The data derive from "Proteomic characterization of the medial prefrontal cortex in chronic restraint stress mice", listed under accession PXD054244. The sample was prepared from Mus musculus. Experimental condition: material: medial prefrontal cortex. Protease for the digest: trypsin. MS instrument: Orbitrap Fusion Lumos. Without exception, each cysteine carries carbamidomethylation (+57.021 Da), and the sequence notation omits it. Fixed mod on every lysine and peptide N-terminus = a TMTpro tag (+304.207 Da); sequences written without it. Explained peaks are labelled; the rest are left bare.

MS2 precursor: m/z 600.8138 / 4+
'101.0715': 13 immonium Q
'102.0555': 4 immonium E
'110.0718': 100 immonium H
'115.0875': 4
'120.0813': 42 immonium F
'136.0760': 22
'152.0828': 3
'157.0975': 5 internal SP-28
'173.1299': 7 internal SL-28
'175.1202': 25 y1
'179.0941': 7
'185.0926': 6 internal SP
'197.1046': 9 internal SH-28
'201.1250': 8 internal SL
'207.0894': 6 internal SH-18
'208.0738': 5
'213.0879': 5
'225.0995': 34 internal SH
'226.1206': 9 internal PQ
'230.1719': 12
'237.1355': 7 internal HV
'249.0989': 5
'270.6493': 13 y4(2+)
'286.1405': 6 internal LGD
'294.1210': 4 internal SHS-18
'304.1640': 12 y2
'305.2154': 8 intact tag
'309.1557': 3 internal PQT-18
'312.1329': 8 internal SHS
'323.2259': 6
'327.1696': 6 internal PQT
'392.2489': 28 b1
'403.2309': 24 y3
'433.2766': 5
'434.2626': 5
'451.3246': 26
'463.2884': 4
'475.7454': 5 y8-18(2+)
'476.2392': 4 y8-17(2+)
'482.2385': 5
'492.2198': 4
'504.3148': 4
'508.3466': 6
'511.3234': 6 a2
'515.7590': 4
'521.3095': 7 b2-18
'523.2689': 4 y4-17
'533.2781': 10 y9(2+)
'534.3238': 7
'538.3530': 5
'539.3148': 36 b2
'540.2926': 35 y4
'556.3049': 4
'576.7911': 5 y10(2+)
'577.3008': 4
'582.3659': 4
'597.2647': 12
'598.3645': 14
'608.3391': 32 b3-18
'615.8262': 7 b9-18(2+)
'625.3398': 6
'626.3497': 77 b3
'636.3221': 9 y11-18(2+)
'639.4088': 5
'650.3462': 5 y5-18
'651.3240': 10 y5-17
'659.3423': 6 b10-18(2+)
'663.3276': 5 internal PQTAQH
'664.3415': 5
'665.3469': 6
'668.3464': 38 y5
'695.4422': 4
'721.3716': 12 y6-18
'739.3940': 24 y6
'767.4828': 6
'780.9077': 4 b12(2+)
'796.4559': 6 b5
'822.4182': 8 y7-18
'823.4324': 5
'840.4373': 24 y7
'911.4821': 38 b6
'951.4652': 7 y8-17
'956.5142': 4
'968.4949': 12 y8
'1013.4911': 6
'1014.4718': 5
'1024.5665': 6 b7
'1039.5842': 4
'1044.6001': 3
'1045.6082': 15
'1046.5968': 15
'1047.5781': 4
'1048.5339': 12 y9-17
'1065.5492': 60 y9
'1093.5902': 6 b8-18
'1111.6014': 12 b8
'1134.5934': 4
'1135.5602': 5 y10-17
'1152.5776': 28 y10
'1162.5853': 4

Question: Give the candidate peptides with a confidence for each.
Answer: SFSLGDLSHSPQTAQHVER
Confidence: 99%
Alternatives: none found

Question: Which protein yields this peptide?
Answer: Coiled-coil domain-containing protein 177 (Ccdc177, Q3UHB8), residues 301 to 319.

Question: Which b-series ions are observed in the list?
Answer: b1, b2, b3, b5, b6, b7, b8 and b12.

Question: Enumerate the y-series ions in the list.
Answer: y1, y2, y3, y4, y5, y6, y7, y8, y9 and y10.

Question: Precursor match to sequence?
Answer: Compared with the calculated m/z (600.8111), the error amounts to +4.4 ppm.